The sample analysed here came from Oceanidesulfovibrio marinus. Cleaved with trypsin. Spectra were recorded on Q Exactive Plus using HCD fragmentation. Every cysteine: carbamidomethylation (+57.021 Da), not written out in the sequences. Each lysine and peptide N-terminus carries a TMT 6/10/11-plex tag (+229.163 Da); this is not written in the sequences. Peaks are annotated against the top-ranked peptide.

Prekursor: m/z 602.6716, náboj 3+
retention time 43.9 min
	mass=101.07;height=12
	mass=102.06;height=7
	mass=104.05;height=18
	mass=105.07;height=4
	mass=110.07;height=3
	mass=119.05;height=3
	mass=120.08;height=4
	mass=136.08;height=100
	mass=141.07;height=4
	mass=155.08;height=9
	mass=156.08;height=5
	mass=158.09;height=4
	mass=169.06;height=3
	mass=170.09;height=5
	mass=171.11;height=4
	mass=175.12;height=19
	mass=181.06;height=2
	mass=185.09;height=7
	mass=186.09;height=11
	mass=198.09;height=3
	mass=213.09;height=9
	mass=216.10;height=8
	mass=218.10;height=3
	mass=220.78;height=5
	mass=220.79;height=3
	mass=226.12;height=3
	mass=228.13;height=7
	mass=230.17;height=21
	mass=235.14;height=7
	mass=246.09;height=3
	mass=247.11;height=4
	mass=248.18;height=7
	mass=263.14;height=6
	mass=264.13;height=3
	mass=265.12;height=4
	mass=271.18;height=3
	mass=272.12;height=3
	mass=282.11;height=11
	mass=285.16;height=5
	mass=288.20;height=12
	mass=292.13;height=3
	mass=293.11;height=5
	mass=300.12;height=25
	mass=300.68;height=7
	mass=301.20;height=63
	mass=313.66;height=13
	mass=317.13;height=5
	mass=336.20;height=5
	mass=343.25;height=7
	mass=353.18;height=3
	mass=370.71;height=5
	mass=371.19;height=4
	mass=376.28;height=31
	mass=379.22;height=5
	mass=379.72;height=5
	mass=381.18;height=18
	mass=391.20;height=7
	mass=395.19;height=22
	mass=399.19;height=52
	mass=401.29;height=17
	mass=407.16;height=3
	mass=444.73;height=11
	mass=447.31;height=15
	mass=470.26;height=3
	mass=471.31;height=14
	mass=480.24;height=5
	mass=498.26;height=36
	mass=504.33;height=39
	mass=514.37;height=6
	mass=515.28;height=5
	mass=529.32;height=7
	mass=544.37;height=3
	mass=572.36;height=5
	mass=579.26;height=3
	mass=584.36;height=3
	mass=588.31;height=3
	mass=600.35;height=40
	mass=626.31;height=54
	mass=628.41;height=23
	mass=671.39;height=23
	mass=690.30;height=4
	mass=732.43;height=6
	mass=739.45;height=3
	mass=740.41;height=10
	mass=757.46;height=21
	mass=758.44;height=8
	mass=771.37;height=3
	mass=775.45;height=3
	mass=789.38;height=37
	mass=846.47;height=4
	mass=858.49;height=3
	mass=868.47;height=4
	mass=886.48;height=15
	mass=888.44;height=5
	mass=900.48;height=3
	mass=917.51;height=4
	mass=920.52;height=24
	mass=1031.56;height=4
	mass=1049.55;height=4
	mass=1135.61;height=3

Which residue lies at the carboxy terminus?
R, arginine.

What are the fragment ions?
* 175.12 = y1 +R
* 288.20 = y2 +L
* 401.29 = y3 +I
* 514.37 = y4 +I
* 628.41 = y5 +N
* 757.46 = y6 +E
* 920.52 = y7 +Y
* 1135.61 = y9 +SQ
* 343.25 = b1 +L
* 471.31 = b2 +Q
* 600.35 = b3 +E
* 671.39 = b4 +A
* 886.48 = b6 +SQ
* 1049.55 = b7 +Y
* 158.09 = y1-NH3
* 271.18 = y2-NH3
* 739.45 = y6-H2O
* 1031.56 = y8-NH3
* 740.41 = b5-H2O
* 868.47 = b6-H2O
* 572.36 = a3
* 858.49 = a6
* 407.16 = internal YEN
* 470.26 = internal ENII
* 101.07 = imm Q
* 102.06 = imm E
* 136.08 = imm Y
* 230.17 = intact tag

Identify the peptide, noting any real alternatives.
1) LQEASQYENIILR | secure, 99%

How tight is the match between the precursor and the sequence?
The calculated m/z comes out at 602.6701, for an error of +2.4 ppm.

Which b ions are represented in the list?
b1, b2, b3, b4, b6 and b7.